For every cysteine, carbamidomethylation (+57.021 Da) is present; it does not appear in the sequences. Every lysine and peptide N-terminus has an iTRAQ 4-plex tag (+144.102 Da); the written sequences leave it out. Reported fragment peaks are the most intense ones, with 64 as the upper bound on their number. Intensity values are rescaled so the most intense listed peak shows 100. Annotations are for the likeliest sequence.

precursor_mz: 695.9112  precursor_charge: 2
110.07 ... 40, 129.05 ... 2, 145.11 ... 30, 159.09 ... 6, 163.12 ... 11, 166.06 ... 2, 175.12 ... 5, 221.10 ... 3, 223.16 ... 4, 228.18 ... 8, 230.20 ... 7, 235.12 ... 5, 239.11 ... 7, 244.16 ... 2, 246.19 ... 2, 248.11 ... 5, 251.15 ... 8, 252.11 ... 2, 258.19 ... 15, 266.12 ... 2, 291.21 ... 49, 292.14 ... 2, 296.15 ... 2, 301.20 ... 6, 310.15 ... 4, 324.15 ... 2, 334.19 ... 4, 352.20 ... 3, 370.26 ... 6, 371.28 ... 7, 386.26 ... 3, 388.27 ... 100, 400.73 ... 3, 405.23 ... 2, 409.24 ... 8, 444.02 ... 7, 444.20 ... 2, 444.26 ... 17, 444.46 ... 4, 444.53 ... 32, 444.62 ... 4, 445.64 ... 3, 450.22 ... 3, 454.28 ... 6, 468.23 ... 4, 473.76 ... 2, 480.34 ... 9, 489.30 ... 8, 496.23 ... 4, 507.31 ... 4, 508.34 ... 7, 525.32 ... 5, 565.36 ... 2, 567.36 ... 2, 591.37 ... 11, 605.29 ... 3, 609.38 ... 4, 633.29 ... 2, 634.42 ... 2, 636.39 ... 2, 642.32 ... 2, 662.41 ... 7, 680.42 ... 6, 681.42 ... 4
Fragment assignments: y1 291.21, y2 388.27, y3 525.32, b1 258.19, b2 371.28, b3 508.34, b4 609.38, b5 680.42, y2-18 370.26, y3-18 507.31, b4-18 591.37, b5-18 662.41, a1 230.20, a3 480.34, int(HT-18) 221.10, int(LH-28) 223.16, int(HP) 235.12, int(HT) 239.11, int(LH) 251.15, int(HTA-18) 292.14, int(WH-28) 296.15, int(HTA) 310.15, int(WH) 324.15, int(LHT-18) 334.19, int(LHT) 352.20, int(HTAW) 496.23, imm(H) 110.07, imm(W) 159.09, tag ion 145.11, b5 M+1 681.42
Peptide: ILHTAWHPK [very strong]
Molecular formula: C61[13C]6H103N17[15N]2O13; Monoisotopic mass: 1389.8125 Da; Matched intensity: 68%; Bond coverage: 8 of 8; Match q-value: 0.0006; From protein: Serine/threonine-protein phosphatase 2A 55 kDa regulatory subunit B alpha isoform (PPP2R2A, P63151); Species: Homo sapiens; Measured neutral mass: 1389.808 Da; Order not fixed by the main ion series: none

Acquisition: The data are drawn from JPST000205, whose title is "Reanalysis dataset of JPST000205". Taxon: Homo sapiens. Quantitative proteomics comparing a metastatic clone of the colorectal cancer cell line HCT116 with its non-metastatic parent clone. Samples were iTRAQ 4-plex labelled (metastatic: 116/117. Sample conditions: strain: HCT116; material: cells; health: colorectal cancer; itraq mix: metastatic clone (116, 117) vs non-metastatic parent clone (114, 115). Digestion protease: trypsin. Instrument | LTQ Orbitrap Velos.